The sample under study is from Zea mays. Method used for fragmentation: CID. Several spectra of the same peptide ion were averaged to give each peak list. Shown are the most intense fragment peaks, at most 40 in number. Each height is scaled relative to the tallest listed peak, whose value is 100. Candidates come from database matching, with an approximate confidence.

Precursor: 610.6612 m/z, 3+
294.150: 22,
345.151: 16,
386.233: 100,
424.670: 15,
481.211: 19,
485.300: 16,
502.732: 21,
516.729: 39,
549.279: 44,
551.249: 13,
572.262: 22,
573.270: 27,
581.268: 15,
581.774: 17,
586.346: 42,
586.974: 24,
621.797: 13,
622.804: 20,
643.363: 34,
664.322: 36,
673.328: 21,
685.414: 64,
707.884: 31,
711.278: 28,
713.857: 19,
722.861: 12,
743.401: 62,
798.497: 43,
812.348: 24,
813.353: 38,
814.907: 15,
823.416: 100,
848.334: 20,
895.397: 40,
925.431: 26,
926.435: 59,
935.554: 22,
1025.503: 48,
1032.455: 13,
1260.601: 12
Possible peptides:
1) ALC[+57.0215]AEHNVHLVTVPAAK | near certain, 99%
PTMs: carbamidomethylation on C3
Share of listed intensity explained: 67%
Cleavages seen: 11 of 16
Assigned peaks: y4 at 386.23; y5 +V at 485.30; y6 +T at 586.35; y7 +V at 685.41; y8 +L at 798.50; y9 +H at 935.55; y12^2 +HNV at 643.36; y13^2 +E at 707.88; y14^2 +A at 743.40; y15^2 +C[+57.0215] at 823.42; y15^3 at 549.28; y16^3 +L at 586.97; b3 +ALC[+57.0215] at 345.15; b8 at 895.40; b9 +H at 1032.46; b9^2 at 516.73; b10^2 +L at 573.27; b11^2 +V at 622.80; b12^2 +T at 673.33; b13^2 +V at 722.86; y15-NH3^2 at 814.91; b12-H2O^2 at 664.32; b13-H2O^2 at 713.86